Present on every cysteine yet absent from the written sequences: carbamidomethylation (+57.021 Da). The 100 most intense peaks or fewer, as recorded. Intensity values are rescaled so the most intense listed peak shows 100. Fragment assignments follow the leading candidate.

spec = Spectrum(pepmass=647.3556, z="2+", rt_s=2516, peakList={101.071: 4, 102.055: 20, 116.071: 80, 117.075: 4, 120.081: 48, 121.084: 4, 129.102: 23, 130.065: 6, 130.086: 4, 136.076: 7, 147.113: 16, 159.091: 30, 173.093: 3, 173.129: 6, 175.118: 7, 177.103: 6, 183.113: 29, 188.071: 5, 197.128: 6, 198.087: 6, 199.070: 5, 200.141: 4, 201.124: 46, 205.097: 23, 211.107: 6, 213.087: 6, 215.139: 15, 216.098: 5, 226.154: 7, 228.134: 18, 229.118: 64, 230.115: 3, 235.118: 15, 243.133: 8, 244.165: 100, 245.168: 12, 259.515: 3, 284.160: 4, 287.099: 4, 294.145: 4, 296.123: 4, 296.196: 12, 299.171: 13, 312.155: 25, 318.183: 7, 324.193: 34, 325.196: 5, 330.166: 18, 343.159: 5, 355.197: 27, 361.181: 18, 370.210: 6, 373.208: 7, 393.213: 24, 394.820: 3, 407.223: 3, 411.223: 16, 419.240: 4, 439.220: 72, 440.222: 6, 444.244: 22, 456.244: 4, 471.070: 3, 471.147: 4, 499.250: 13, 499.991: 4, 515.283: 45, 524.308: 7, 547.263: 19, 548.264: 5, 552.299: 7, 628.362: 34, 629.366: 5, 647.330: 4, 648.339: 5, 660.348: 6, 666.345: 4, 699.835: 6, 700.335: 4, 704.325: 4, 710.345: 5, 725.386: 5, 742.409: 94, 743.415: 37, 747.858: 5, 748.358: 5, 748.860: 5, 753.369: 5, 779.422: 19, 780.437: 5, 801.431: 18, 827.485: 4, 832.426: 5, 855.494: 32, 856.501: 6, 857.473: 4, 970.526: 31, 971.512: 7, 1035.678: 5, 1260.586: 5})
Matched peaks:
y1 +K 147.113
y2 +P 244.165
y3 +E 373.208
y4 +A 444.244
y5 +A 515.283
y6 +L 628.362
y7 +N 742.409
y8 +I 855.494
y9 +D 970.526
b2 +[-17.0265]-QV 211.107
b3 +L 324.193
b4 +D 439.220
b5 +I 552.299
b6 +N 666.345
b7 +L 779.422
y1-H2O 129.102
y1-NH3 130.086
y2-H2O 226.154
y3-H2O 355.197
y7-NH3 725.386
y8-H2O++ 419.240
a2 183.113
a3 296.196
a4 411.223
a5 524.308
IN-CO internal 200.141
LD-CO internal 201.124
IN internal 228.134
LD internal 229.118
NLA internal 299.171
DIN internal 343.159
NLAA internal 370.210
LDIN internal 456.244
imm(Q) 101.071
imm(E) 102.055
y2 isotope 245.168
b3 isotope 325.196
b4 isotope 440.222
y6 isotope 629.366
y7 isotope 743.415
y8 isotope 856.501
ID: [-17.0265]-QVLDINLAAEPK
Probability correct: 99%
Lower-ranked matches: none
Theoretical neutral mass: 1292.6976 Da
Intensity explained: 61%
Protein: Heterogeneous nuclear ribonucleoproteins C1/C2 (HNRNPC, P07910)
Observed mass: 1292.697 Da

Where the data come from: The sample derives from Homo sapiens. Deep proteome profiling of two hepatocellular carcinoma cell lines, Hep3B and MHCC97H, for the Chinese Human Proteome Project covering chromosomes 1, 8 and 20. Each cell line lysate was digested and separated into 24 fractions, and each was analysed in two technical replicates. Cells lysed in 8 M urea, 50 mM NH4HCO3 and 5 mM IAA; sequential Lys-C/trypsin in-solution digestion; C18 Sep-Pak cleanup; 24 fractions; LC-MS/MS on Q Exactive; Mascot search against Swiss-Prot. Sample details: run type: fraction series; strain: Hep3B; material: cells; health: hepatocellular carcinoma; method: Q Exactive, data-dependent LC-MS/MS; fraction: fraction 5. The fragmentation method was HCD.